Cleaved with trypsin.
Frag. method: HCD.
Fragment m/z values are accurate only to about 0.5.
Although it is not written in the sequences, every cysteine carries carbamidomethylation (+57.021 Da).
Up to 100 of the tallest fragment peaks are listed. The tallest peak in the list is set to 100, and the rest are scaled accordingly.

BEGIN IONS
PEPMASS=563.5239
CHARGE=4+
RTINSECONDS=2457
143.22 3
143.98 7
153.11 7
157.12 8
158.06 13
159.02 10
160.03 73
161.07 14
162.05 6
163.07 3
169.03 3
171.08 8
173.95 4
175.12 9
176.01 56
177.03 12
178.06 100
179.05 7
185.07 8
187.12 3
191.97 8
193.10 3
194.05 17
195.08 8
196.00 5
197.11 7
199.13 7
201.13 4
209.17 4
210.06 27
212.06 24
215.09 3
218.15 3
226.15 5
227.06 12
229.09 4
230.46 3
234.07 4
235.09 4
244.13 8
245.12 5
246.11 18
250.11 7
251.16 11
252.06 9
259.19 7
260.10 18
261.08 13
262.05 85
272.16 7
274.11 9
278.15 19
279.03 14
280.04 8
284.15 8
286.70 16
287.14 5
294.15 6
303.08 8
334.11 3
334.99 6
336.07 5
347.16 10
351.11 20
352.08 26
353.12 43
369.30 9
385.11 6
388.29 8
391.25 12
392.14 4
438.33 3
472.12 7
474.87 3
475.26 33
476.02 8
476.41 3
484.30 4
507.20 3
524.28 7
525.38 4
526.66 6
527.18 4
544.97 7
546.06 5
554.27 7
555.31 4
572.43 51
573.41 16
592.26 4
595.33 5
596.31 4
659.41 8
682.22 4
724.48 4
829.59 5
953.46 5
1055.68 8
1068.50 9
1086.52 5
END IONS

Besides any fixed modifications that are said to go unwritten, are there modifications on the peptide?
Modifications to report: none.

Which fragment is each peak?
158.06 = y1-NH3 | 175.12 = y1 | 246.11 = a2 | 274.11 = b2 | 286.70 = y5²⁺ | 369.30 = b3-H2O | 388.29 = y3 | 475.26 = y4 | 524.28 = b4 | 554.27 = y5-H2O | 572.43 = y5 | 573.41 = y5 iso1 | 595.33 = b5 | 659.41 = y6 | 724.48 = b6 | 953.46 = b8 | 1055.68 = y10 | 1068.50 = b9

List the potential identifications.
CIIHAENDDKPEGLSPSVNR
Conf.: 0.99
Next best: none close

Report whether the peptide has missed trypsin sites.
It has none.

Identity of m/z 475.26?
m/z 475.26 = y4; the last 4 residues (SVNR), charge 1+.

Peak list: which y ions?
y1, y3, y4, y5, y6 and y10.

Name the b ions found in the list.
b2, b4, b5, b6, b8 and b9.